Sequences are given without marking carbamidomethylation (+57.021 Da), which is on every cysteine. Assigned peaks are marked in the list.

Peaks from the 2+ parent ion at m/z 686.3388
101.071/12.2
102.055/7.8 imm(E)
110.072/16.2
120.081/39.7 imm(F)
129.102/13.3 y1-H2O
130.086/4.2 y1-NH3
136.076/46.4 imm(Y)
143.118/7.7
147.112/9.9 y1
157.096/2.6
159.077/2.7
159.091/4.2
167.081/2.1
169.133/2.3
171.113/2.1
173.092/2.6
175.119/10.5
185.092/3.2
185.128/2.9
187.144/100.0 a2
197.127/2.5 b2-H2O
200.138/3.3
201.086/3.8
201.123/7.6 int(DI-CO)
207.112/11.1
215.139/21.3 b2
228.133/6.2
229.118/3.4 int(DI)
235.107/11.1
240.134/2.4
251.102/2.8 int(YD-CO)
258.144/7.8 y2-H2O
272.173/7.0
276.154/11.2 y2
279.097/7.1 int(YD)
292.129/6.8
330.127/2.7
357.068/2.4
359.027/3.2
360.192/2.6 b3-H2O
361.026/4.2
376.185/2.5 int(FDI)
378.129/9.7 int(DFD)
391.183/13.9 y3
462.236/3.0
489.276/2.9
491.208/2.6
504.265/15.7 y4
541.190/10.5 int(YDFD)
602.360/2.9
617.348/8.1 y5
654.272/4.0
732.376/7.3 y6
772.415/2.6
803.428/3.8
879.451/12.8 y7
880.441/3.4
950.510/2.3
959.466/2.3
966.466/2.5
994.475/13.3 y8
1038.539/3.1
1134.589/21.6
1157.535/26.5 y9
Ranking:
#1 TLYDFDILDEK [0.99]
Modified residues: none
Cleavages seen: 9 of 10
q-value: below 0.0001
Protein match: Eukaryotic translation initiation factor 5 (MEDL_11671, A0A8S3QMP5)
Protein positions: 354-364
Neutral mass: 1370.663 Da
Order not shown by the fragments: T1-L2

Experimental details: Sample origin: Mytilus edulis. Experimental condition: material: digestive gland mitochondria; extract: phosphoprotein enrichment; treatment: hypoxia-reoxygenation (10 min anoxia, 15 min reoxygenation). Digestion protease: trypsin. Measured on Q Exactive.